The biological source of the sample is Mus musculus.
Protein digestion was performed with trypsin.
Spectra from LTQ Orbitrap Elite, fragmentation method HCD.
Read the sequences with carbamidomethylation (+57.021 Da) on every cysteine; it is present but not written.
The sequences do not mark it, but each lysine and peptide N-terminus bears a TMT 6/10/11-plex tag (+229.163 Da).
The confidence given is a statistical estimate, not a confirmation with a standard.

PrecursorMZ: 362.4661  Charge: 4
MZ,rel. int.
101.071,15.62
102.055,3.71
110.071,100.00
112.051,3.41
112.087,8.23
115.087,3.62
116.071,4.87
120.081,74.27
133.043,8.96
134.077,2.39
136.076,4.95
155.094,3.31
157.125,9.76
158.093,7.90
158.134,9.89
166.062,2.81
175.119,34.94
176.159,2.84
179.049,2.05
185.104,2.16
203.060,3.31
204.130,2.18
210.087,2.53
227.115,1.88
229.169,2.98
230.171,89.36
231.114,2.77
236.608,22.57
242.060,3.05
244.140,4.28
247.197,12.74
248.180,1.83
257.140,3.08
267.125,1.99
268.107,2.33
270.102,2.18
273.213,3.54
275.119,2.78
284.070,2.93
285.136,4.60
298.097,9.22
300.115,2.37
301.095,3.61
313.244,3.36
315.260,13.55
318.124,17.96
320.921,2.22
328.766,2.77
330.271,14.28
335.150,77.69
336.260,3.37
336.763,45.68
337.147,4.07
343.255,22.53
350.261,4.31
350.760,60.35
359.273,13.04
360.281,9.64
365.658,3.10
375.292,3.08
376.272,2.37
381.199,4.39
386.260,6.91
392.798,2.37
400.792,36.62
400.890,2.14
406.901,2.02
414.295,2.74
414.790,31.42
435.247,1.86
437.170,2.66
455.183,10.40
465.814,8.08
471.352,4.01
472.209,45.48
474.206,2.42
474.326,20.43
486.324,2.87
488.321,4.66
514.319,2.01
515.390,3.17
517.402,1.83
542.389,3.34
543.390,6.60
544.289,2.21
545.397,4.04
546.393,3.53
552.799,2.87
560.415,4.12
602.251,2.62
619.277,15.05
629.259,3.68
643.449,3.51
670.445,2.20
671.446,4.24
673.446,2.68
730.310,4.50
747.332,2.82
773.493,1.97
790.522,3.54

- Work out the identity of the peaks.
  175.119 [y1+]; 335.150 [y2+]; 472.209 [y3+]; 236.608 [y3++]; 619.277 [y4+]; 747.332 [y5+]; 552.799 [y6++]; 343.255 [b1+]; 350.760 [b2++]; 414.790 [b3++]; 488.321 [b4++]; 158.093 [y1-NH3+]; 318.124 [y2-NH3+]; 455.183 [y3-NH3+]; 602.251 [y4-NH3+]; 730.310 [y5-NH3+]; 365.658 [y5-NH3++]; 544.289 [y6-NH3++]; 315.260 [a1+]; 257.140 [int(FH-CO)]; 270.102 [int(HC-CO)]; 285.136 [int(FH)]; 298.097 [int(HC)]; 486.324 [int(KQ)]; 101.071 [immonium Q]; 110.071 [immonium H]; 112.087 [immonium R-NH3]; 120.081 [immonium F]; 133.043 [immonium C(cam)]; 230.171 [whole tag]

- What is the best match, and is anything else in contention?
  1. LKQFHCR	firm

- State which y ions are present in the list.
  y1, y2, y3, y4, y5 and y6.

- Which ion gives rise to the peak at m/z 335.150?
  At m/z 335.150 the ion is y2+, which denotes the last 2 residues (CR), charge 1+.

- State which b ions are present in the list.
  b1, b2, b3 and b4.